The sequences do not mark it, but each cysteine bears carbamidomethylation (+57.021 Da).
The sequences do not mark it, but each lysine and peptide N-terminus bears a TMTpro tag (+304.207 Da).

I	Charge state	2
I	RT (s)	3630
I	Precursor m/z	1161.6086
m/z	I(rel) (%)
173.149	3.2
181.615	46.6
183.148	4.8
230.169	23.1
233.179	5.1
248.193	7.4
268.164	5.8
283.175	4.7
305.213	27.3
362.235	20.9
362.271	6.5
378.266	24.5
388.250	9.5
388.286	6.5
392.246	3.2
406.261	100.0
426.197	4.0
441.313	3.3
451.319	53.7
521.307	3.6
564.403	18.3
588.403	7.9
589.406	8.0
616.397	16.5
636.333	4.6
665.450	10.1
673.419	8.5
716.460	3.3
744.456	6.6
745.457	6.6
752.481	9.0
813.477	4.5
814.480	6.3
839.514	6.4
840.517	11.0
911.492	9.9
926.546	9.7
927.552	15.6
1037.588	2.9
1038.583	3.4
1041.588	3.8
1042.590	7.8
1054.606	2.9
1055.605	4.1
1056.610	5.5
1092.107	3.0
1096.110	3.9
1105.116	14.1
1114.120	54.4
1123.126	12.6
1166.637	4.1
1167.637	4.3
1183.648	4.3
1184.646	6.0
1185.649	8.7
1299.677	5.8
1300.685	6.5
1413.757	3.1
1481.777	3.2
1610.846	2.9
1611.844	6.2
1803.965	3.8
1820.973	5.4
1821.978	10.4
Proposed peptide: TPLGAS[Phospho]LDEQSSSTLK
Match confidence: 0.99
Alternative assignments: nothing close
Theoretical neutral mass: 2321.2013 Da
Precursor mass error: +0.6 ppm
Bond coverage: 12 of 15
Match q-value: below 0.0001
Protein match: Protein ITPRID2 (ITPRID2, P28290)
Residues: 87-102
Organism: Homo sapiens
Measured neutral mass: 2321.203 Da
Residues whose order the peaks leave open: P2-L3, S6-D8
Fragment assignments:
451.319,y1
564.403,y2
665.450,y3
752.481,y4
839.514,y5
926.546,y6
1054.606,y7
1183.648,y8
406.261,b1
616.397,b3
673.419,b4
744.456,b5
813.477,b6-H3PO4
1041.588,b8-H3PO4
378.266,a1
588.403,a3
716.460,a5
268.164,int. PLG
305.213,tag ion
1184.646,y8+i
1185.649,y8+2i

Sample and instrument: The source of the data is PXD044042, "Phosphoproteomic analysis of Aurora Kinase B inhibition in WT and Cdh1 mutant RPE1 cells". Species: Homo sapiens. Recorded for this sample: strain: RPE1; material: cells; tmt mix: wild type and Cdh1 mutant, barasertib and untreated. Proteolysis: trypsin. For these measurements the instrument was Orbitrap Eclipse and fragmentation was done by HCD.